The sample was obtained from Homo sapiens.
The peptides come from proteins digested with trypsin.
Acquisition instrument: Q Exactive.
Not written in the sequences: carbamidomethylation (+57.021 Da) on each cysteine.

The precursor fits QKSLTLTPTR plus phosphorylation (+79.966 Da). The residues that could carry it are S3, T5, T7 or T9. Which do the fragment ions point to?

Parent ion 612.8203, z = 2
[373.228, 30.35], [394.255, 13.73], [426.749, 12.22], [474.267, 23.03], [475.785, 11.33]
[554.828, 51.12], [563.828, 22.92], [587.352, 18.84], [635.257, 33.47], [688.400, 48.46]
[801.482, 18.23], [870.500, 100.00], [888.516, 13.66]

There is a fit between y(6) at 688.400 and y(7) at 801.482 and S3, and none between y(6) at 688.400 and y(7) at 801.482 and T5. Modification at S3 explains y(4) at 474.267, y(5) at 587.352 and y(6) at 688.400; modification at T7 does not. ion(s): y(4) at 474.267, y(5) at 587.352 and y(6) at 688.400 | fits: S3 | does not fit: T9. Modified at S3: QKS(+79.97)LTLTPTR.

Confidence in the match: confident, 99%
Interpreted peaks:
ion	m/z
y(4)	474.267
precursor-H3PO4 2+	563.828
y(5)	587.352
y(6)	688.400
y(7)	801.482
y(8)-H3PO4	870.500